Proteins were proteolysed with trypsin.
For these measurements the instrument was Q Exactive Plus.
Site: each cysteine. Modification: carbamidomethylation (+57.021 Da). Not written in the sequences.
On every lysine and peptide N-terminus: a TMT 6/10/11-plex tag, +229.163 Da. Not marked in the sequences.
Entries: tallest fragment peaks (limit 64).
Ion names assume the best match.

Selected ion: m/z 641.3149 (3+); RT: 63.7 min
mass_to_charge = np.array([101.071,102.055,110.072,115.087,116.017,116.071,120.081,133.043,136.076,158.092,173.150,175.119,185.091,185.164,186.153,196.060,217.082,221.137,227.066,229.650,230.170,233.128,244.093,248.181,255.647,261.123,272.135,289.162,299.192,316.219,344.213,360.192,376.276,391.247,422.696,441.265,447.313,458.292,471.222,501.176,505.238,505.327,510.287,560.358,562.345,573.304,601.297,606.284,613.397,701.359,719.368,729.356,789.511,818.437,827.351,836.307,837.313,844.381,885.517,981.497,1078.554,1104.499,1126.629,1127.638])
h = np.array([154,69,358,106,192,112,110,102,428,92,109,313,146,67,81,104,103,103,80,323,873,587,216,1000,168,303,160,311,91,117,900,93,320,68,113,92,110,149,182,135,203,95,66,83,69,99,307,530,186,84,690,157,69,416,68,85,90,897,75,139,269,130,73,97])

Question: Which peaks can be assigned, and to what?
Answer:
m/z 175.119: y1 +R
m/z 289.162: y2 +N
m/z 505.238: y4 +SE
m/z 606.284: y5 +T
m/z 719.368: y6 +L
m/z 360.192: y6 2+
m/z 818.437: y7 +V
m/z 981.497: y8 +Y
m/z 1078.554: y9 +P
m/z 344.213: b1 +N
m/z 441.265: b2 +P
m/z 601.297: b3 +C
m/z 729.356: b4 +Q
m/z 844.381: b5 +D
m/z 1104.499: b7 +PY
m/z 158.092: y1-NH3
m/z 272.135: y2-NH3
m/z 701.359: y6-H2O
m/z 827.351: b5-NH3
m/z 316.219: a1
m/z 573.304: a3
m/z 217.082: internal SE
m/z 233.128: internal PY-CO
m/z 244.093: internal QD
m/z 261.123: internal PY
m/z 501.176: internal PCQD
m/z 101.071: immonium Q
m/z 102.055: immonium E
m/z 133.043: immonium C(cam)
m/z 136.076: immonium Y
m/z 230.170: whole tag

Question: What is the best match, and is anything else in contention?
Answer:
1) NPCQDPYVLTSENR (prob. 99%)

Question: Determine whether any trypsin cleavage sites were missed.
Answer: Zero missed sites.

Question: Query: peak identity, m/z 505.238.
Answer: m/z 505.238 corresponds to y4, i.e. the last 4 residues (SENR), charge 1+.

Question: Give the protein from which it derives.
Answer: EGF-containing fibulin-like extracellular matrix protein 1 (EFEMP1, A0A8I3NN27), residues 388 to 401.